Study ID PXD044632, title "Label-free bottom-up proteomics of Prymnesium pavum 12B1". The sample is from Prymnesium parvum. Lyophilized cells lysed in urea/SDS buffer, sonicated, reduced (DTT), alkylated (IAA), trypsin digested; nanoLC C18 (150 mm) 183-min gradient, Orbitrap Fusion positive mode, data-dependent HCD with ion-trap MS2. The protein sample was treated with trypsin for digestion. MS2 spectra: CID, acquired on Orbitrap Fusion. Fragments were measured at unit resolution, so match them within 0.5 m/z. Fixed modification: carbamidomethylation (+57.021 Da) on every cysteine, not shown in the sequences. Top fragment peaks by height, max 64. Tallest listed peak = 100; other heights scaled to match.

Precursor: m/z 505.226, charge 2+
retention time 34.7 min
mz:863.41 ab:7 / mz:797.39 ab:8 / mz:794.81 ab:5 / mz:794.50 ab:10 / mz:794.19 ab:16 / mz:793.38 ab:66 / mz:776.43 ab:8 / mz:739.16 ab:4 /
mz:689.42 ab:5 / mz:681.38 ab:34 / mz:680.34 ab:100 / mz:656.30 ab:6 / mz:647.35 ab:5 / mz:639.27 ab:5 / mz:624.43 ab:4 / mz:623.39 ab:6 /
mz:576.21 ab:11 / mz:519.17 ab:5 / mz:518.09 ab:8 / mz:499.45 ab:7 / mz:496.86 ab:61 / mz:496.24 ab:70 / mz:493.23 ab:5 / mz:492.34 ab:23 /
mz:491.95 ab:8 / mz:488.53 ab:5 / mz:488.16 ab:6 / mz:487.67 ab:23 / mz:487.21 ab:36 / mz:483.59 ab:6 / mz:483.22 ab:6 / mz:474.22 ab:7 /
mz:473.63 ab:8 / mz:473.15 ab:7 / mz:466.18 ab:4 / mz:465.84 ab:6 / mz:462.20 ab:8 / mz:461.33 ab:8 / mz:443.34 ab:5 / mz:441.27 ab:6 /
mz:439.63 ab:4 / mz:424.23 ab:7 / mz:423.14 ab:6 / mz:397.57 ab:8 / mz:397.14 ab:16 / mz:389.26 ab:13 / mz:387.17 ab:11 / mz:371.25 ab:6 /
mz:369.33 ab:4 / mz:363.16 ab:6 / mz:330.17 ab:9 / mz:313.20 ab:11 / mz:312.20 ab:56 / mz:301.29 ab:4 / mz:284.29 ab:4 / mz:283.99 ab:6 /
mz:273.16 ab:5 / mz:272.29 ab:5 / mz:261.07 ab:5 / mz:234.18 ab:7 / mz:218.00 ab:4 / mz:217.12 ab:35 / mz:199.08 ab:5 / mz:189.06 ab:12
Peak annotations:
a2	189.06
b2-H2O	199.08
b2	217.12
y2	234.18
b3-H2O or y5 2+	312.20
b3	330.17
y3	363.16
b4	387.17
y7 2+	397.14
y4	492.34
y4 isotope	493.23
prec-H2O 2+	496.24
b6	647.35
y6	680.34
y6 isotope	681.38
b7	776.43
y7	793.38
y7 isotope	794.19
b8	863.41
Call: DTLGMEESK
Confidence: 99%
PTMs: none
Formula: C40H68N10O18S
Calculated mass: 1008.4434 Da
Explained intensity: 56%
From protein: Uncharacterized protein (AB1Y20_003908, A0AB34J558)
Location: 854-862
Protein's organism: Prymnesium parvum
Measured neutral mass: 1008.437 Da
Order not shown by the fragments: D1-T2